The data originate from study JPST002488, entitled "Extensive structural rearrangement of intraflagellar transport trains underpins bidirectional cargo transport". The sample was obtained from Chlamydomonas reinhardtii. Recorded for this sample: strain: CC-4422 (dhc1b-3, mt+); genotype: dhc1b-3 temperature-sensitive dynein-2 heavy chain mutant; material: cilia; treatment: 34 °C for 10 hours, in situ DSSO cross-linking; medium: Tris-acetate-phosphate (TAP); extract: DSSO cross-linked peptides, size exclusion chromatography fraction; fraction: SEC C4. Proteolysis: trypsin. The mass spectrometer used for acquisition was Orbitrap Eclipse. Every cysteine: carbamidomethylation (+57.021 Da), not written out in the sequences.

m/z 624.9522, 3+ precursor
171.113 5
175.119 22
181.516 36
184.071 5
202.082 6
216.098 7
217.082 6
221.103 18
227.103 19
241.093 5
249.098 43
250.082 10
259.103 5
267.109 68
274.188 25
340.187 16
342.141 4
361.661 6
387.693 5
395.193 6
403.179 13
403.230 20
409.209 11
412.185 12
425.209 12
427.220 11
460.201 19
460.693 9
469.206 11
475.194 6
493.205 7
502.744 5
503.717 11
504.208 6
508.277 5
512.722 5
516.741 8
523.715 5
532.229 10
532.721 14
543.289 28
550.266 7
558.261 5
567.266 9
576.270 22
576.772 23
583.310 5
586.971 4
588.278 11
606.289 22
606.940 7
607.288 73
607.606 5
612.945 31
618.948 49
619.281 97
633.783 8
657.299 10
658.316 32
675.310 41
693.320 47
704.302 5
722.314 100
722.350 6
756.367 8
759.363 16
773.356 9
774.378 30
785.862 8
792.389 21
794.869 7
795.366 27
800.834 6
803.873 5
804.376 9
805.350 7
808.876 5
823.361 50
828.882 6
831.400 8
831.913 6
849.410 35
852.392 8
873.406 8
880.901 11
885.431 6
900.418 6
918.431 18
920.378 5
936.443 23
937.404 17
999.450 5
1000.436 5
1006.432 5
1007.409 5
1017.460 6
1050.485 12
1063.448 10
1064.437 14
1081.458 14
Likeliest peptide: EHPELSVGSNTDGM[Oxidation]EVR
Posterior probability: 0.99
Modifications: oxidation on M14
Formula: C75H121N23O31S
Calculated mass: 1871.8320 Da
Mass error: +1.5 ppm
Explained intensity: 83%
From protein: Uncharacterized protein (CHLRE_07g342200v5, A8ITN7)
Observed mass: 1871.835 Da
Order not shown by the fragments: E1-H2, P3-E4
Explained peaks: [(175.119, "y1"), (184.071, "internal SN-18"), (202.082, "internal SN"), (216.098, "internal NT"), (217.082, "internal TD"), (227.103, "internal PE"), (241.093, "internal GSN-18"), (249.098, "b2-18"), (259.103, "internal GSN"), (267.109, "b2"), (274.188, "y2"), (340.187, "internal PEL"), (361.661, "y6^2+"), (387.693, "b7-18^2+"), (403.179, "y7-18^2+"), (403.230, "y3"), (412.185, "y7^2+"), (425.209, "b8^2+"), (427.220, "internal PELS"), (460.201, "y8-18^2+"), (460.693, "y8-17^2+"), (469.206, "y8^2+"), (475.194, "b4-18"), (493.205, "b4"), (503.717, "y9-18^2+"), (504.208, "y9-17^2+"), (512.722, "y9^2+"), (516.741, "b10-18^2+"), (532.229, "y10-18^2+"), (532.721, "y10-17^2+"), (543.289, "y5-64"), (550.266, "y4"), (567.266, "b11-18^2+"), (576.270, "b11^2+"), (576.772, "b11^2+ M+1"), (583.310, "internal PELSVG"), (588.278, "b5-18"), (606.289, "b5"), (607.288, "y5"), (618.948, "prec-18^3+"), (619.281, "prec-17^3+"), (633.783, "b12^2+"), (658.316, "y6-64"), (675.310, "b6-18"), (693.320, "b6"), (704.302, "y6-18"), (722.314, "y6"), (759.363, "y7-64"), (774.378, "b7-18"), (792.389, "b7"), (794.869, "y15-18^2+"), (795.366, "y15-17^2+"), (803.873, "y15^2+"), (804.376, "y15^2+ M+1"), (805.350, "y7-18"), (823.361, "y7"), (831.400, "b8-18"), (849.410, "b8"), (873.406, "y8-64"), (918.431, "b9-18"), (920.378, "y8-17"), (936.443, "b9"), (937.404, "y8"), (1006.432, "y9-18"), (1007.409, "y9-17"), (1017.460, "y10-64"), (1050.485, "b10"), (1063.448, "y10-18"), (1064.437, "y10-17"), (1081.458, "y10")]